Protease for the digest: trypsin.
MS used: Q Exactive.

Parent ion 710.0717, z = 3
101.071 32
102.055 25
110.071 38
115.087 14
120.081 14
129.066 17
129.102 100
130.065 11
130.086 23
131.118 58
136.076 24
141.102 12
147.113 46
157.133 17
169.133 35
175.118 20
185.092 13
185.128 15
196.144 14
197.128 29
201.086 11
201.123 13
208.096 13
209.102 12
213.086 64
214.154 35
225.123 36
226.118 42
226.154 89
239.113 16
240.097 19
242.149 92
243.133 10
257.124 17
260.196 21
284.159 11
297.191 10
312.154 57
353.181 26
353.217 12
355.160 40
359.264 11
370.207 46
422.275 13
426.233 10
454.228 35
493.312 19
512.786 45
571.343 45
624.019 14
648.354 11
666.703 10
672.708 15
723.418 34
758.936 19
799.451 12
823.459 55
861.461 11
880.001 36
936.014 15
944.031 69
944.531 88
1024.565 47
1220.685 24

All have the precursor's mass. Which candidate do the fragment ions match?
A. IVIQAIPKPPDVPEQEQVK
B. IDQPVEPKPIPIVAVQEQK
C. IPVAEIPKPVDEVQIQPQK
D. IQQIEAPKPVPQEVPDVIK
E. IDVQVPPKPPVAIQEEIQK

D; IQQIEAPKPVPQEVPDVIK.

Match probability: 99%
Fragment annotation: [(129.102, "y1-H2O"), (242.149, "b2"), (944.531, "y17²⁺ M+1"), (944.031, "y17²⁺"), (312.154, "int(VPD)"), (823.459, "y15²⁺"), (1024.565, "y9"), (147.113, "y1"), (370.207, "b3"), (512.786, "y9²⁺"), (571.343, "y5"), (355.160, "int(PQE)"), (225.123, "b2-NH3"), (880.001, "y16²⁺"), (454.228, "int(VPQE)"), (214.154, "a2"), (723.418, "y13²⁺"), (101.071, "imm. Q"), (353.181, "b3-NH3"), (102.055, "imm. E"), (1220.685, "y11"), (130.086, "y1-NH3"), (260.196, "y2"), (758.936, "y14²⁺"), (422.275, "int(PKPV)"), (799.451, "y7"), (359.264, "y3"), (426.233, "int(EAPK)"), (297.191, "int(APK)")]